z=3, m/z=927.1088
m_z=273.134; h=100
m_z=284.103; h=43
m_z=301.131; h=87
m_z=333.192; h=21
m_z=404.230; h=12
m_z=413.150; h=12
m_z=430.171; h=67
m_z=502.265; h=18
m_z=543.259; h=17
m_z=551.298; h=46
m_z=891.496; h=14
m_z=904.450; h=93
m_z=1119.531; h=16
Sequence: NWELVSGERPSDEEMENLIFAWK
Chance of being right: 0.90
Next best: -
Monoisotopic mass: 2778.2959 Da
Mass error: +3.1 ppm
Matched intensity: 80%
Bonds covered: 7 of 22
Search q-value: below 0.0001
Precursor neutral mass: 2778.305 Da
Interpreted peaks: 333.192 -> y2; 404.230 -> y3; 551.298 -> y4; 891.496 -> y7; 301.131 -> b2; 430.171 -> b3; 543.259 -> b4; 502.265 -> y8-NH3²⁺; 284.103 -> b2-NH3; 413.150 -> b3-NH3; 273.134 -> a2

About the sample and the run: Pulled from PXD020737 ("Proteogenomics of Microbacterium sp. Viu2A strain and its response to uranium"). The sample analysed here came from Microbacterium sp. Proteolytic enzyme: trypsin. Run on Q Exactive HF.